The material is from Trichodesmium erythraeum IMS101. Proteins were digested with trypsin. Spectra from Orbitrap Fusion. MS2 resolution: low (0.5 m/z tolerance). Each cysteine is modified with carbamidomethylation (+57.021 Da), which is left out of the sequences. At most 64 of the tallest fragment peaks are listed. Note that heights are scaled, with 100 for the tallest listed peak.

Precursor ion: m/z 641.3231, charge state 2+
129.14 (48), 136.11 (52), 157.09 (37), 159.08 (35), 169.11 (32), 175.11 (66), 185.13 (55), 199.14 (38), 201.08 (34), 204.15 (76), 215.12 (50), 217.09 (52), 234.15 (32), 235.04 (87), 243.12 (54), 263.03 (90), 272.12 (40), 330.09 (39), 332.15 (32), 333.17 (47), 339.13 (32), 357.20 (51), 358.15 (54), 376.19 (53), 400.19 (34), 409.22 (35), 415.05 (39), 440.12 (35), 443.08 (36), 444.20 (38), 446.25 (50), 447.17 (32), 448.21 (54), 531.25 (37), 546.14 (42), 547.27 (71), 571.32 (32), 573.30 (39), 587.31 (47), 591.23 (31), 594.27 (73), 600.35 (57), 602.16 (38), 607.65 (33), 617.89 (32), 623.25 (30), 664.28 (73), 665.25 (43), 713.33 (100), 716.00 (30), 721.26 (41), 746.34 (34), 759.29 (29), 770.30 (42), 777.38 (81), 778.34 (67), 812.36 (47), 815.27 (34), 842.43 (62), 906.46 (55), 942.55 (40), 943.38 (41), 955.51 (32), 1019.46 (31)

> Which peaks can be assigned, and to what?
204.15 = y2 +GK, 333.17 = y3 +E, 446.25 = y4 +L, 664.28 = y6 +AM(ox), 777.38 = y7 +L, 906.46 = y8 +E, 1019.46 = y9 +L, 263.03 = b2 +FD, 376.19 = b3 +L, 129.14 = y1-18, 759.29 = y7-18, 358.15 = b3-18, 235.04 = a2

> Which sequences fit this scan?
FDLELAM(ox)LEGK, 0.99

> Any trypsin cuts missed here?
The peptide contains none.

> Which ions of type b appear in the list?
b2 and b3.